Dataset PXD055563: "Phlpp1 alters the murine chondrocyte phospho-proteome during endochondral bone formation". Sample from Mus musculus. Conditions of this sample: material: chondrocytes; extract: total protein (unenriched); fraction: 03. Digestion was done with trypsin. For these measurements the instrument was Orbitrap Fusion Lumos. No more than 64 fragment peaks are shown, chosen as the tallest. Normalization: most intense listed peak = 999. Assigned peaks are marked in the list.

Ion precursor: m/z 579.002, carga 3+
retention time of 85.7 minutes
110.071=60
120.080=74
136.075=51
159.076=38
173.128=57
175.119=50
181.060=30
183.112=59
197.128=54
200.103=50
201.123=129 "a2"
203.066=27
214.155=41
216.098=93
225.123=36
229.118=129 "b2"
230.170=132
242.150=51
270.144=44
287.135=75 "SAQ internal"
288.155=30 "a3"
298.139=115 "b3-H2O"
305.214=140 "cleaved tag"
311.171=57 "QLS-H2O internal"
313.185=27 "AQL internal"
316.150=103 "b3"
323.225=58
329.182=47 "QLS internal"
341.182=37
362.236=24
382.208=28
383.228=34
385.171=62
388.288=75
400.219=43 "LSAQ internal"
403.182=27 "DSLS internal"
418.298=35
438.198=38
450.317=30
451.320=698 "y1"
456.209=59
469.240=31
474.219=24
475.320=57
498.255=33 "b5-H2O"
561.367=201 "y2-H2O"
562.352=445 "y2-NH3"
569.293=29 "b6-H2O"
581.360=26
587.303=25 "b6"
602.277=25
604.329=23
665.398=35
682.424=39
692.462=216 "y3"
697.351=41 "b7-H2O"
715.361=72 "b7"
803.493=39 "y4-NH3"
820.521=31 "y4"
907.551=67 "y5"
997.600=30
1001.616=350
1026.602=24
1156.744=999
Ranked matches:
  IDSLSAQLSQLQK[TMTpro], 95%
Mods: a TMTpro tag on K13
Molecular formula: C69[13C]7H132N18[15N]2O25
Intensity explained: 48%
Bonds covered: 8 of 12
Source protein: Prelamin-A/C (Lmna, P48678)
Taxon: Mus musculus
Observed mass: 1733.984 Da